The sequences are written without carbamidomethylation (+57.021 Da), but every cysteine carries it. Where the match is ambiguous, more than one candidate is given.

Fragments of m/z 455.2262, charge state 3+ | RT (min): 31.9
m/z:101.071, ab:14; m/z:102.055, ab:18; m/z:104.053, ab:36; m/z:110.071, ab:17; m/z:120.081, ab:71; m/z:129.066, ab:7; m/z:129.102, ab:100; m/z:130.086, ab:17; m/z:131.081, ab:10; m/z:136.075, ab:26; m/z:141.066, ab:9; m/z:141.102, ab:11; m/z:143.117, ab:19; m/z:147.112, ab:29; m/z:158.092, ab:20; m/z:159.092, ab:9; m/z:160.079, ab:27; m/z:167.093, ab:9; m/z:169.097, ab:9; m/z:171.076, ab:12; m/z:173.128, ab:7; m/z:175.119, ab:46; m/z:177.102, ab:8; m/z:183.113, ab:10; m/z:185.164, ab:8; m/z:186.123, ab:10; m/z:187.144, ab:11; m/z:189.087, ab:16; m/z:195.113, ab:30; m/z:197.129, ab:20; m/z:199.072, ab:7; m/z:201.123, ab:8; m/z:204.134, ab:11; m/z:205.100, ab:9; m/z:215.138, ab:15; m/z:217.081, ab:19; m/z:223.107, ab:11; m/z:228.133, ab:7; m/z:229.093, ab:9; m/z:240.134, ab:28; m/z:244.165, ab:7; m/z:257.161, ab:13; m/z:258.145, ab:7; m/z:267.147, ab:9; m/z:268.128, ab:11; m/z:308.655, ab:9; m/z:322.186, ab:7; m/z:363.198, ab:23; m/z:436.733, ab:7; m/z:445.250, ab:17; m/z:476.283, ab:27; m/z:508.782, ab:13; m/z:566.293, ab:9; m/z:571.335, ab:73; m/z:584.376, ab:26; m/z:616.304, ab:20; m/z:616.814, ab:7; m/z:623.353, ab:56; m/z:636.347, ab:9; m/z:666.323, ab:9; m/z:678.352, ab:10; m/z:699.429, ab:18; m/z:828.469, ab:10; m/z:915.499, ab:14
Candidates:
1) MTDTSEKPLWR, 99%
PTMs: none
Chemical formula: C59H94N16O19S
Error: -2.5 ppm
Backbone bonds with an ion: 8 of 10
Residues the ladder does not order: P8-W10
Annotation:
| m/z | ion |
|---|---|
| 102.055 | E immonium |
| 104.053 | M immonium |
| 158.092 | y1-NH3 |
| 159.092 | W immonium |
| 175.119 | y1 |
| 205.100 | a2 |
| 508.782 | y8^2 |
| 566.293 | y9^2 |
| 571.335 | y4 |
| 616.814 | y10^2 |
| 699.429 | y5 |
| 828.469 | y6 |
| 915.499 | y7 |

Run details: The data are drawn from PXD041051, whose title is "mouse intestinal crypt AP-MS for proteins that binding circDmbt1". Sample organism: Mus musculus. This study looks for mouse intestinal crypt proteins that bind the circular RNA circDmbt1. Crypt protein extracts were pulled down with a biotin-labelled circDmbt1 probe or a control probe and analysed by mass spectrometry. The protease used was trypsin. The mass spectrometer used was Q Exactive, with HCD as the fragmentation method.